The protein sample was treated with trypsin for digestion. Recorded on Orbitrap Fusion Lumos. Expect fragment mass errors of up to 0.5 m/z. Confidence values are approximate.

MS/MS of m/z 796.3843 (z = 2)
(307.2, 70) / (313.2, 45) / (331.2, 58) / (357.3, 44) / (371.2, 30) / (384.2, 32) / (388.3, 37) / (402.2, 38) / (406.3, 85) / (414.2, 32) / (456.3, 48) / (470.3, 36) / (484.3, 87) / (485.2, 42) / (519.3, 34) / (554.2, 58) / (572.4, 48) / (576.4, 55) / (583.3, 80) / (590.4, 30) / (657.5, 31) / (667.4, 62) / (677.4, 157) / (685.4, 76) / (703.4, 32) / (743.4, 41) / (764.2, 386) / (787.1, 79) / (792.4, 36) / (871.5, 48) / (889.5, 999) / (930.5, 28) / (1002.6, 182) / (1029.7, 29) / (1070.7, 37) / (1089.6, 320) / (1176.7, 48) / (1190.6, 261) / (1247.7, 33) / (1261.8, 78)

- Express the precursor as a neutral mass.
  First m/z − 1.00728, then × 2: 1590.754 Da.

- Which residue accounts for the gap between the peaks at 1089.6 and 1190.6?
  Observed difference: 101.0. Matching residue: threonine (T). Residue mass: 101.0.

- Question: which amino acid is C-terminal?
  Lysine, i.e. K.

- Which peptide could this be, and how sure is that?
  AGSDATSLPDTGIVC(+57.02)K, probability 0.99

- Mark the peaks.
  y2	307.2
b4-H2O	313.2
b4	331.2
b5-H2O	384.2
y3-H2O	388.3
b5	402.2
y3	406.3
y4	519.3
b7-H2O	572.4
y5	576.4
b7	590.4
y6	677.4
b8-H2O	685.4
b8	703.4
y7	792.4
y8-H2O	871.5
y8	889.5
y9	1002.6
y10	1089.6
y11	1190.6
y12	1261.8

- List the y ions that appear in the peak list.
  y2, y3, y4, y5, y6, y7, y8, y9, y10, y11 and y12.

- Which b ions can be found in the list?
  b4, b5, b7 and b8.